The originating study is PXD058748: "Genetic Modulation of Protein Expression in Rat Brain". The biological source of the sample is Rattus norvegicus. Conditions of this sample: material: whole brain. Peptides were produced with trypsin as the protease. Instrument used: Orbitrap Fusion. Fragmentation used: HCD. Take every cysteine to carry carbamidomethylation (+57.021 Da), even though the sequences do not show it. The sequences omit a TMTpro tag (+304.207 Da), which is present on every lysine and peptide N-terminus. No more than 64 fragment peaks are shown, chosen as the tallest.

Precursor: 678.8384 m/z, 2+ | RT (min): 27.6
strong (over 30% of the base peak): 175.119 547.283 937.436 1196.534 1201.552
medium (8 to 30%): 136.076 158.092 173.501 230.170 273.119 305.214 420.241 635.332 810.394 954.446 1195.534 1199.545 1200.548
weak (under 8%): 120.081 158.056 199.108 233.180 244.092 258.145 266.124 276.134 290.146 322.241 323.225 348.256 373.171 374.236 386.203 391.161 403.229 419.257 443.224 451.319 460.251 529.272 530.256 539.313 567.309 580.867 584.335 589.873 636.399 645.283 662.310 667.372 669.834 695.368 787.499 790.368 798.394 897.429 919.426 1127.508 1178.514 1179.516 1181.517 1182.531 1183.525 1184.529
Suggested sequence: DFQDSGLDR
Reliability: firm
Chemical formula: C51[13C]7H90N14[15N]2O21
Mass error: -1.4 ppm
Bond coverage: 8 of 8
Source protein: Tubulin-specific chaperone C (Tbcc, M0R7S2)
Position in protein: 296-304
Observed mass: 1355.662 Da
Peak annotations:
Imm-F 120.081
y1-NH3 158.092
y1 175.119
int(QD) 244.092
int(SGL) 258.145
y2-NH3 273.119
int(FQ) 276.134
y2 290.146
whole tag 305.214
int(DSGL) 373.171
y3-NH3 386.203
int(FQD) 391.161
y3 403.229
b1 420.241
y4-NH3 443.224
y4 460.251
y5-H2O 529.272
y5-NH3 530.256
a2 539.313
y5 547.283
b2 567.309
y6-NH3 645.283
y6 662.310
a3 667.372
p-H2O 2+ 669.834
b3 695.368
y7 790.368
b4 810.394
b5 897.429
y8-H2O 919.426
y8 937.436
b6 954.446